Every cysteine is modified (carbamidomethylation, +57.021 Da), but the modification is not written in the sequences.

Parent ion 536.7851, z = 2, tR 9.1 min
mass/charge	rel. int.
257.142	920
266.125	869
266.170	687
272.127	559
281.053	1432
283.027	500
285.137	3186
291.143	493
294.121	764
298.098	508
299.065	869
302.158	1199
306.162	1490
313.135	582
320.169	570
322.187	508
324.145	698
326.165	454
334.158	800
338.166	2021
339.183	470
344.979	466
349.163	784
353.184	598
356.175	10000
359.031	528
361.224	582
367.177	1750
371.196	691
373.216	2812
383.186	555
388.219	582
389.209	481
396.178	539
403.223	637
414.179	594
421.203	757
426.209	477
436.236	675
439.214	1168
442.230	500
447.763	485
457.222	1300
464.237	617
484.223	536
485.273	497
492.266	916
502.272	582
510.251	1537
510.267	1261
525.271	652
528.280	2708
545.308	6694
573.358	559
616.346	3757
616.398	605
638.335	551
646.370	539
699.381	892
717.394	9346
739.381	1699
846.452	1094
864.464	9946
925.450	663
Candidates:
1. AHFTAPSSVR	99%
Formula: C47H73N15O14
Theoretical neutral mass: 1071.5461 Da
Bonds covered: 5 of 9
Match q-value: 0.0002
From protein: Predicted protein (F2EAU8)
Protein positions: 17-26
Organism: Hordeum vulgare
Measured neutral mass: 1071.556 Da
Marked peaks: 361.224 = y3, 545.308 = y5, 616.346 = y6, 717.394 = y7, 864.464 = y8, 356.175 = b3, 457.222 = b4, 528.280 = y5-NH3, 699.381 = y7-H2O, 846.452 = y8-H2O, 338.166 = b3-H2O, 439.214 = b4-H2O, 510.251 = b5-H2O, 257.142 = internal HF-CO, 272.127 = internal PSS, 285.137 = internal HF, 371.196 = internal PSSV

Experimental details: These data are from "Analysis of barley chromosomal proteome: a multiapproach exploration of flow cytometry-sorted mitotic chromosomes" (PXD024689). The material is from Hordeum vulgare. Sample details: strain: Morex. Digestion of the proteins employed trypsin. Instrument: maXis.